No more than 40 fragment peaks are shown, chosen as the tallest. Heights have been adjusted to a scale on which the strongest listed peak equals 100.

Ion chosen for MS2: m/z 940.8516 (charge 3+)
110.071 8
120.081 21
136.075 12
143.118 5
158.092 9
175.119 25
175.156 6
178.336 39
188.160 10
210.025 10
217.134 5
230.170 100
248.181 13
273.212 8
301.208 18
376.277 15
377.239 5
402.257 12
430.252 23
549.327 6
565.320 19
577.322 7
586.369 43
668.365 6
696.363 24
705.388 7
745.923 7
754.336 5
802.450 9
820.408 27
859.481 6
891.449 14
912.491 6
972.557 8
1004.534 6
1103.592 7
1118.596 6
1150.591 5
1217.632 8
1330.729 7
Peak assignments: 120.081 (Imm-F); 158.092 (y1-NH3); 175.119 (y1); 230.170 (cleaved tag); 273.212 (a1); 301.208 (b1); 402.257 (a2); 430.252 (b2); 549.327 (a3); 577.322 (b3); 586.369 (y5); 705.388 (b4); 745.923 (b9++); 802.450 (y7); 820.408 (b5); 859.481 (b11++); 891.449 (b6); 972.557 (y9); 1004.534 (b7); 1103.592 (y10); 1217.632 (y11); 1330.729 (y12)
Top candidate: [+229.1629]-AEFQDALEK[+229.1629]LNMGITDLQGLR [99%]
Modifications: a TMT 6/10/11-plex tag on the N-terminus and a TMT 6/10/11-plex tag on K9; Theoretical neutral mass: 2819.5257 Da; Error: +2.6 ppm; Intensity explained: 65%; Bonds covered: 14 of 20; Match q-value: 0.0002; Neutral mass: 2819.533 Da; Order taken from the database: E8-K9, G13-I14, T15-D16, L17-L20

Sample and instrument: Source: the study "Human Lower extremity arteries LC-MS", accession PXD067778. The sample analysed here came from Homo sapiens. Conditions of this sample: material: lower extremity artery. Digestion enzyme: trypsin. For these measurements the instrument was TripleTOF 5600 and fragmentation was done by HCD.